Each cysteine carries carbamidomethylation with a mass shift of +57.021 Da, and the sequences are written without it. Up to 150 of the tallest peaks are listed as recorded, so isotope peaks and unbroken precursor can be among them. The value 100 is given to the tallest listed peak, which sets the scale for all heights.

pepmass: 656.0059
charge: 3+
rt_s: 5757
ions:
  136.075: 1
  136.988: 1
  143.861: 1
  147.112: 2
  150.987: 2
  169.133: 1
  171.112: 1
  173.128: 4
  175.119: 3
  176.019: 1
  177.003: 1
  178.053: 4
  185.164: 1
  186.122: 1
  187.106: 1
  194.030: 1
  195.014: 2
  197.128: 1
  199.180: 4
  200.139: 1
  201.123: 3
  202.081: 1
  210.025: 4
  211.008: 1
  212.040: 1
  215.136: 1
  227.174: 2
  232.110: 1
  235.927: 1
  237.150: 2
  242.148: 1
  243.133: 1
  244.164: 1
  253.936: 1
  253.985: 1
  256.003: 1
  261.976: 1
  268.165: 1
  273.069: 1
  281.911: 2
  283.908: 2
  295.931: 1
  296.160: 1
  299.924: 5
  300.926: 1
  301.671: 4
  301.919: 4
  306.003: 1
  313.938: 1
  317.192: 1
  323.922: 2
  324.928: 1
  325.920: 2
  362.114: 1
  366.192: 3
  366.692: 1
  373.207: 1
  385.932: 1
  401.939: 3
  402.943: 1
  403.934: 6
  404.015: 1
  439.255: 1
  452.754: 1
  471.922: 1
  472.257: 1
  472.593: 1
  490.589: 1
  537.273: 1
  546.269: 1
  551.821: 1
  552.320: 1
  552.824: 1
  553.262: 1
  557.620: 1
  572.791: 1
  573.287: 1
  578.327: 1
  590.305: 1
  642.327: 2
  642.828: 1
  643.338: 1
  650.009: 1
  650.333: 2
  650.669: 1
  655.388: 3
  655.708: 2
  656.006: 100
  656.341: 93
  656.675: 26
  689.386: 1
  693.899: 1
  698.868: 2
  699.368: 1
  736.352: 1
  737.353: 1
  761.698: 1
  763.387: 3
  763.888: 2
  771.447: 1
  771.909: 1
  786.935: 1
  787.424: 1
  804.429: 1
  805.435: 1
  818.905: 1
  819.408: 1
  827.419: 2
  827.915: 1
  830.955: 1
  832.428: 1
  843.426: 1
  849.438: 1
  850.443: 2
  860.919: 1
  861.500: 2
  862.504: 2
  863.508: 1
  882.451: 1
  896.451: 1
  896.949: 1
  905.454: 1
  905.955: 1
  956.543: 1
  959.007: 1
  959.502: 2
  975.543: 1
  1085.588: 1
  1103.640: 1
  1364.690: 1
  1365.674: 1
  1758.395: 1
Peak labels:
175.119 → y(1) +R
317.192 → y(3) +AA
237.150 → y(4)++ +R
301.671 → y(5)++ +E
366.192 → y(6)++ +E
959.502 → y(8) +VE
537.273 → y(9)++ +N
572.791 → y(10)++ +A
771.909 → y(13)++ +ELR
557.620 → y(14)+++ +Q
296.160 → b(3) +(pyro)-QAI
553.262 → b(5) +QE
1364.690 → b(12)
860.919 → b(15)++ +ERA
896.451 → b(16)++ +A
642.327 → y(11)-NH3++
698.868 → y(12)-NH3++
763.387 → y(13)-NH3++
827.419 → y(14)-NH3++
804.429 → b(7)-H2O
268.165 → a(3)
650.009 → p-H2O+++
650.333 → p-NH3+++
656.006 → p+++
366.692 → y(6)++ isotope
573.287 → y(10)++ isotope
642.828 → y(11)-NH3++ isotope
650.669 → p-NH3+++ isotope
656.341 → p+++ isotope
656.675 → p+++ 2nd isotope
699.368 → y(12)-NH3++ isotope
763.888 → y(13)-NH3++ isotope
805.435 → b(7)-H2O isotope
827.915 → y(14)-NH3++ isotope
896.949 → b(16)++ isotope
Interpretation: (pyro)-QAIQELRANVEEERAAR
Confidence: firm
Modifications: cyclisation to pyroglutamate on the N-terminus; Intensity explained: 69%; Protein: Large ribosomal subunit protein mL38 (MRPL38, Q96DV4); Protein positions: 108-124; Protein's organism: Homo sapiens; Residues the ladder does not order: Q1-I3, L6-R7, V10-E11

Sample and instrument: Organisms in this study: Homo sapiens and Mus musculus. Proteolytic enzyme: trypsin. MS/MS acquired on Q Exactive.